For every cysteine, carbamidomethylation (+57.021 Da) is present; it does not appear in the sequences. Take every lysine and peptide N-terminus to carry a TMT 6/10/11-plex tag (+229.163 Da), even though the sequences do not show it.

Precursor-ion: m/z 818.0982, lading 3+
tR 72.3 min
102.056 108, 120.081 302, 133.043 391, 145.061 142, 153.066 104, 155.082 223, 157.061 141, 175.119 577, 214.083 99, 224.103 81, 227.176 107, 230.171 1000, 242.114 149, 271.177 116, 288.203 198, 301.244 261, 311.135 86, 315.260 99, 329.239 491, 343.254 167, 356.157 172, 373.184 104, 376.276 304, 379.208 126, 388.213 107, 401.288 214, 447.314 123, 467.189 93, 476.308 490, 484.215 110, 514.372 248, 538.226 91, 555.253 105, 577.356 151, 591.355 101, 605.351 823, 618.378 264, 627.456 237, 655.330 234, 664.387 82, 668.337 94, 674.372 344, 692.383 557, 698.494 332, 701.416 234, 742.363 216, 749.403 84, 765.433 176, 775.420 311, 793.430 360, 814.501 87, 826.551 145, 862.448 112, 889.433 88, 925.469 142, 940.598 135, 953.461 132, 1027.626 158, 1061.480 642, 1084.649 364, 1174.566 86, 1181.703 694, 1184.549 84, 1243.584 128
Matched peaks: 175.119: y(1), 288.203: y(2), 401.288: y(3), 514.372: y(4), 627.456: y(5), 698.494: y(6), 826.551: y(7), 940.598: y(8), 1027.626: y(9), 1084.649: y(10), 1181.703: y(11), 591.355: y(11) 2+, 329.239: b(1), 476.308: b(2), 605.351: b(3), 692.383: b(4), 793.430: b(5), 953.461: b(6), 1184.549: b(9), 271.177: y(2)-NH3, 674.372: b(4)-H2O, 775.420: b(5)-H2O, 301.244: a(1), 577.356: a(3), 664.387: a(4), 765.433: a(5), 925.469: a(6), 145.061: SG internal, 155.082: PG internal, 224.103: GSP-H2O internal, 227.176: LL internal, 242.114: GSP internal, 356.157: PGSN internal, 484.215: PGSNQ internal, 555.253: PGSNQA internal, 102.056: imm(E), 120.081: imm(F), 133.043: imm(C(cam)), 230.171: cleaved tag
Potential peptides:
1. VFESTCSSGSPGSNQALLLLR - almost certain, 99%
Chemical formula: C102[13C]4H175N28[15N]O35S
Monoisotopic mass: 2451.2631 Da
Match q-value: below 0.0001
Protein: Leucine-rich PPR motif-containing protein, mitochondrial (Lrpprc, Q6PB66)
Protein positions: 107-127
Order taken from the database: S7-G9
Probably mixed in: YFDSFGDLSSASAIM[+15.9949]GNAK, 3+, precursor 819.08. Ions: 376.276: y(1), 447.314: y(2), 618.378: y(4), 655.330: b(3), 742.363: b(4), 889.433: b(5), 1061.480: b(7), 1174.566: b(8)

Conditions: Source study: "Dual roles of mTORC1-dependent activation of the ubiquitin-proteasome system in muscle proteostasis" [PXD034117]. The material is from Mus musculus. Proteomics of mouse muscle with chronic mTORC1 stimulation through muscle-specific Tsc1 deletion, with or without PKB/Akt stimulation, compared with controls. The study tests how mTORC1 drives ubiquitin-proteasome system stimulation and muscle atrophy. Sample details: material: skeletal muscle. Enzymatic digestion was performed using trypsin. Analysis was carried out on Q Exactive HF.